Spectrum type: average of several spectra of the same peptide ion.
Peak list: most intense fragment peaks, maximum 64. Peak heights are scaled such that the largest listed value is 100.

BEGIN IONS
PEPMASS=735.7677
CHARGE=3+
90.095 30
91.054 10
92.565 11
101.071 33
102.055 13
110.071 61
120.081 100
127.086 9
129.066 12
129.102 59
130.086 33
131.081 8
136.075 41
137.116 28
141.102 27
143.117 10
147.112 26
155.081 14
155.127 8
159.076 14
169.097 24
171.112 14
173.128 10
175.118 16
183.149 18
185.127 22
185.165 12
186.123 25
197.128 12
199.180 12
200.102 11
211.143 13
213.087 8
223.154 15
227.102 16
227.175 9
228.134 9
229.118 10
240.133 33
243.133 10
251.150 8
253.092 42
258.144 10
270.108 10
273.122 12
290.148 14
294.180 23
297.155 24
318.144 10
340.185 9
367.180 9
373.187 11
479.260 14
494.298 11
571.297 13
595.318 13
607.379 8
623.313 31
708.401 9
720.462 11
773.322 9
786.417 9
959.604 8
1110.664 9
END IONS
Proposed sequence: GTVIDHIPAQIGFK[Label:13C(6)15N(2)]LLSLFK - good
Monoisotopic mass: 2204.2813 Da
Cleavages seen: 8 of 19
Source protein: Aspartate carbamoyltransferase regulatory chain (pyrI, P0A7F3)
Location: 15-34
Order taken from the database: G1-T2, I4-H6, I7-K14, S17-L18
Ion assignments: 101.071 [immonium Q], 110.071 [immonium H], 120.081 [immonium F], 129.102 [y1-H2O], 130.086 [y1-NH3], 131.081 [a2], 147.112 [y1], 159.076 [b2], 240.133 [b3-H2O], 258.144 [b3], 294.180 [y2], 297.155 [int(PAQ)], 479.260 [int(IDHI)], 494.298 [y4], 595.318 [a6], 607.379 [y5], 623.313 [b6], 720.462 [y6]

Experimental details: The biological material was derived from Escherichia coli. MS2 fragmentation method: HCD.